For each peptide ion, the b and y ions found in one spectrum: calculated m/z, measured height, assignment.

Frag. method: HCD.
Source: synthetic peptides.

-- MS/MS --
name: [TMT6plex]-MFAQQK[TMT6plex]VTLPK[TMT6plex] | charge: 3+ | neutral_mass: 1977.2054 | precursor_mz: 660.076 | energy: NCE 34
m/z	相対強度	帰属
237.168	20	y2^2
361.211	250	b1
376.276	90	y1
473.328	1000	y2
508.279	140	b2
572.397	120	y6^2
579.316	100	b3
586.413	150	y3
596.849	420	b6^2
636.426	120	y7^2
646.383	440	b7^2
687.460	330	y4
696.907	420	b8^2
700.456	90	y8^2
707.375	100	b4
735.974	170	y9^2
753.449	380	b9^2
786.529	130	y5
809.508	250	y10^2
835.433	50	b5

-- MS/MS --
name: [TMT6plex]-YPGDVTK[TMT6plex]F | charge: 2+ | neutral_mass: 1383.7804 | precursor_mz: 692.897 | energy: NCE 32
m/z	相対強度	帰属
393.234	680	b1
490.286	10	b2
496.784	40	y7^2
523.344	80	y2
547.308	20	b3
610.358	110	b7^2
624.392	110	y3
662.335	260	b4
723.460	280	y4
761.403	30	b5
838.487	60	y5
862.451	30	b6
895.509	70	y6
992.561	1000	y7

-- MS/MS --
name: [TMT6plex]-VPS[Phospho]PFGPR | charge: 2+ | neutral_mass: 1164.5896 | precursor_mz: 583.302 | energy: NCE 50
m/z	相対強度	帰属
175.119	370	y1
272.172	140	y2
329.193	170	y3
329.239	1000	b1
426.291	30	b2
476.262	70	y4
573.314	340	y5

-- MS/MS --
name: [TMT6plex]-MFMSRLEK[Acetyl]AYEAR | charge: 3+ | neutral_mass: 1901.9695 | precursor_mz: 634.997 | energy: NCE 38
m/z	相対強度	帰属
175.119	500	y1
246.156	1000	y2
361.211	120	b1
375.199	70	y3
390.206	10	y6^2
441.730	100	b5^2
508.279	140	b2
511.269	20	y8^2
538.262	120	y4
562.793	80	b7^2
589.320	10	y9^2
609.299	240	y5
639.320	170	b3
647.846	220	b8^2
683.365	310	b9^2
698.356	40	y11^2
764.896	210	b10^2
771.890	100	y12^2
779.405	200	y6
829.418	430	b11^2
864.936	90	b12^2
908.447	90	y7
1021.531	70	y8
1124.579	60	b7

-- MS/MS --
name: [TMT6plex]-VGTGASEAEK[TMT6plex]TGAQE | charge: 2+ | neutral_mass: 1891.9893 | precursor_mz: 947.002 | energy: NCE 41
m/z	相対強度	帰属
276.119	70	y2
329.239	1000	b1
386.260	540	b2
487.308	300	b3
544.329	480	b4
615.366	370	b5
694.893	310	b10^2
702.398	270	b6
745.417	200	b11^2
773.927	280	b12^2
809.446	190	b13^2
831.441	580	b7
862.483	420	y6
873.475	160	b14^2
902.478	420	b8
991.526	180	y7
1031.521	430	b9
1062.563	200	y8
1191.605	90	y9
1278.637	130	y10
1406.696	80	y12
1564.765	130	y14

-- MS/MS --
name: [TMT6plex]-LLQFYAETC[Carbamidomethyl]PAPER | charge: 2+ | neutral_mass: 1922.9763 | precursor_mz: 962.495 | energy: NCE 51
m/z	相対強度	帰属
175.119	450	y1
304.162	20	y2
343.254	1000	b1
401.214	110	y3
456.338	470	b2
472.251	30	y4
569.304	90	y5
584.397	550	b3
729.335	20	y6
731.465	220	b4
830.383	20	y7
894.529	70	b5
965.566	20	b6

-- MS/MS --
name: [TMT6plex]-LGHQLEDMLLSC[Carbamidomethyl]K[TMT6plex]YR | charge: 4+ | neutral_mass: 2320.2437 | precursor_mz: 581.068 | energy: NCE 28
m/z	相対強度	帰属
333.200	1000	b4^2
389.742	333	b5^2
454.264	333	b6^2
511.777	222	b7^2
528.297	222	y6^2
537.335	556	b3
584.839	222	y7^2
650.359	222	y8^2
707.873	444	y9^2
772.394	556	y10^2
828.936	556	y11^2

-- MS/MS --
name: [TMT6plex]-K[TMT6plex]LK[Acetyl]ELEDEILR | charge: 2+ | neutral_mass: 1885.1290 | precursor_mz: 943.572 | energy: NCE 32
m/z	相対強度	帰属
175.119	540	y1
288.203	110	y2
401.287	240	y3
530.330	1000	y4
587.428	400	b1
621.397	90	b6^2
645.357	240	y5
678.911	290	b7^2
700.512	160	b2
743.432	670	b8^2
774.399	40	y6
799.974	360	b9^2
856.516	170	b10^2
870.618	110	b3
887.483	190	y7
999.660	200	b4
1016.526	90	y8
1112.744	80	b5
1186.631	100	y9
1241.787	110	b6
1299.715	170	y10
1356.814	490	b7
1485.856	140	b8
1598.941	50	b9
1712.025	60	b10

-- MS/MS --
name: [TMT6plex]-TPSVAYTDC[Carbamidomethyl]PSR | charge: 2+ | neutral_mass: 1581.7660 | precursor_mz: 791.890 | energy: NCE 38
m/z	相対強度	帰属
175.119	160	y1
331.218	610	b1
359.204	110	y3
515.303	80	b3
519.234	1000	y4
614.371	120	b4
626.785	10	y11^2
634.261	40	y5
685.408	170	b5
735.309	60	y6
848.472	40	b6
898.372	60	y7
949.519	20	b7
969.409	100	y8
1064.546	150	b8
1068.478	30	y9
1155.510	40	y10
1224.577	30	b9
1252.563	370	y11
1408.662	10	b11

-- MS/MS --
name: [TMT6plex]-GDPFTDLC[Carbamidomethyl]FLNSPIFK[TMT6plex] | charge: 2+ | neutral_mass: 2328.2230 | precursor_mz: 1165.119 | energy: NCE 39
m/z	相対強度	帰属
287.192	60	b1
376.276	270	y1
402.219	1000	b2
499.271	30	b3
523.344	270	y2
636.428	20	y3
646.340	70	b4
733.481	300	y4
747.387	30	b5
820.513	130	y5
862.414	290	b6
934.556	70	y6
975.498	70	b7
1047.640	40	y7
1135.529	80	b8
1194.708	20	y8
1282.598	50	b9
1354.739	20	y9
1395.682	30	b10
1467.823	20	y10
1509.724	30	b11
1596.757	10	b12

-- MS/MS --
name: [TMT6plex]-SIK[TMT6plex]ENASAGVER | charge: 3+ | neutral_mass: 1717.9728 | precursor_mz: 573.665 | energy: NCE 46
m/z	相対強度	帰属
175.119	1000	y1
304.162	80	y2
317.202	430	b1
394.276	160	b3^2
403.230	30	y3
430.286	200	b2
458.797	190	b4^2
460.251	130	y4
515.818	410	b5^2
531.289	150	y5
551.337	270	b6^2
594.853	400	b7^2
618.321	180	y6
630.372	180	b8^2
645.354	70	y10^2
658.882	330	b9^2
689.358	160	y7
701.896	40	y11^2
708.417	10	b10^2
803.401	240	y8
916.587	30	b4
932.443	150	y9

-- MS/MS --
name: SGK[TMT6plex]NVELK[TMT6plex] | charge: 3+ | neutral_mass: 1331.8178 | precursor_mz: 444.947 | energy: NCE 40
m/z	相対強度	帰属
145.061	190	b2
251.663	40	b3^2
308.684	50	b4^2
358.219	40	b5^2
376.276	1000	y1
489.360	880	y2
502.319	740	b3
616.362	430	b4
618.402	710	y3
715.430	30	b5
717.471	50	y4
844.473	20	b6